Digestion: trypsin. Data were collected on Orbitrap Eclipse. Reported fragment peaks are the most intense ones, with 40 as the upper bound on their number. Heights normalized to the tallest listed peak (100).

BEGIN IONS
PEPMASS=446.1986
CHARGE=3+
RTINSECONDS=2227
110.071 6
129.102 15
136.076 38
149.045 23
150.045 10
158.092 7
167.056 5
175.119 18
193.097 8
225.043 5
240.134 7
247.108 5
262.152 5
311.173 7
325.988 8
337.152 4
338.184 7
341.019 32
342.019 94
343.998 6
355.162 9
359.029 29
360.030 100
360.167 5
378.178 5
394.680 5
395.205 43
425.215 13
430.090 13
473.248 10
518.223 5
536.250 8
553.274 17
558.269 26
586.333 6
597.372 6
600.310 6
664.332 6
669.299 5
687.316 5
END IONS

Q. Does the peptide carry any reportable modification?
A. No reportable modification.

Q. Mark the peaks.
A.
y1	175.119
y2	338.184
y3	395.205
y4	558.269
y5	687.316
y1-NH3	158.092
y3-NH3	378.178
y5-H2O	669.299
b2-NH3	240.134
b3-NH3	355.162
b4-NH3	518.223
Imm-Y	136.076

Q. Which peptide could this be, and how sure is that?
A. QKDYDEYGYR [0.99]

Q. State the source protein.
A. Possible oxidoreductase (Rv0044c, P71701), residues 119 to 128.

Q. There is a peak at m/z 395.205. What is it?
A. m/z 395.205: y3, the last 3 residues (GYR), charge 1+.

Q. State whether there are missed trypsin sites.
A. Missed cleavages: 1; C-terminal to K2.

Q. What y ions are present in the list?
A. y1, y2, y3, y4 and y5.